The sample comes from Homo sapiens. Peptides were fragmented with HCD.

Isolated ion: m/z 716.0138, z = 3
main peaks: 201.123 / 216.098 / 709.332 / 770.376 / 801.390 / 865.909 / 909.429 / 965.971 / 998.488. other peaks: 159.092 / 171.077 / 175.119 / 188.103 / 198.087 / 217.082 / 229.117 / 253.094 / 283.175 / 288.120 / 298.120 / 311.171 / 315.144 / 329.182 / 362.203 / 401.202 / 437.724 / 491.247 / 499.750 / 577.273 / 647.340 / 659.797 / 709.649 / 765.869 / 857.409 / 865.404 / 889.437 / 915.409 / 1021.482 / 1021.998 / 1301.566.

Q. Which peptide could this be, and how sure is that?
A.
1) NTISEAIVAEEDEEGRLDR (confidence 99%)

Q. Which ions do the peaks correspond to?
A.
* 175.119 = y(1)
* 188.103 = a(2)
* 198.087 = b(2)-H2O
* 201.123 = int(IS)
* 216.098 = b(2)
* 217.082 = int(SE)
* 229.117 = int(LD)
* 288.120 = int(SEA)
* 311.171 = b(3)-H2O
* 329.182 = b(3)
* 401.202 = int(ISEA)
* 437.724 = y(7) 2+
* 659.797 = y(11) 2+
* 709.332 = y(12) 2+
* 765.869 = y(13) 2+
* 801.390 = y(14) 2+
* 857.409 = y(7)-NH3
* 865.909 = y(15) 2+
* 909.429 = y(16) 2+
* 965.971 = y(17) 2+
* 1301.566 = y(11)-NH3

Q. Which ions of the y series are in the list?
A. y1, y7, y11, y12, y13, y14, y15, y16 and y17.

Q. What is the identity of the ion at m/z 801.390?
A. At m/z 801.390: y(14) 2+, corresponding to the last 14 residues (AIVAEEDEEGRLDR), charge 2+.